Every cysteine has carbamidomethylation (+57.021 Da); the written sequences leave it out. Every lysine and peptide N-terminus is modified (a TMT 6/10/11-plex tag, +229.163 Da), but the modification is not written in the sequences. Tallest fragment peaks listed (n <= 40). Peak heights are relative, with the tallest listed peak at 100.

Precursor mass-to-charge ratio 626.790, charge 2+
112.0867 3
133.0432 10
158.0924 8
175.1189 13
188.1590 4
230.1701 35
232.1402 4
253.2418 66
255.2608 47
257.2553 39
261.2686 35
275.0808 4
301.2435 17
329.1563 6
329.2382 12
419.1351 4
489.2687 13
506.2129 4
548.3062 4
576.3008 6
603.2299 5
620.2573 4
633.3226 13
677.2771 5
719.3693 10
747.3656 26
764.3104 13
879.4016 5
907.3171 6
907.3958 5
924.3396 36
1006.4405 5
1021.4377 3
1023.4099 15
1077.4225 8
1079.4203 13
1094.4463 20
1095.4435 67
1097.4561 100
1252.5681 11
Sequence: VCSGNCNGR (prob. 0.99)
Modifications: only the fixed ones
Monoisotopic mass: 1251.5651 Da
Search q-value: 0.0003
Precursor neutral mass: 1251.565 Da
Order not shown by the fragments: none
Assigned peaks: {"175.1189": "y1", "232.1402": "y2", "506.2129": "y4", "620.2573": "y5", "677.2771": "y6", "764.3104": "y7", "924.3396": "y8", "329.2382": "b1", "489.2687": "b2", "576.3008": "b3", "633.3226": "b4", "747.3656": "b5", "907.3958": "b6", "1021.4377": "b7", "158.0924": "y1-17", "329.1563": "y3-17", "603.2299": "y5-17", "907.3171": "y8-17", "301.2435": "a1", "548.3062": "a3", "719.3693": "a5", "879.4016": "a6", "1252.5681": "precursor", "419.1351": "int. CSGN", "112.0867": "Imm-R-17", "133.0432": "Imm-C(cam)", "230.1701": "intact tag"}

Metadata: Sample from Mytilus galloprovincialis. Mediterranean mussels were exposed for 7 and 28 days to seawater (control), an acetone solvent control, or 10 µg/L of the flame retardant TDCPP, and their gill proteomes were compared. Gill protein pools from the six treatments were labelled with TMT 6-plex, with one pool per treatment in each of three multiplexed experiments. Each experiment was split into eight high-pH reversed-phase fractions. Recorded for this sample: run type: fraction series; material: gills; mixed conditions: control, solvent control (acetone) and TDCPP 10 µg/L at 7 and 28 days; extract: high pH reversed-phase peptide fraction; fraction: fraction 4. The protein sample was treated with trypsin for digestion. For these measurements the instrument was LTQ Orbitrap Elite.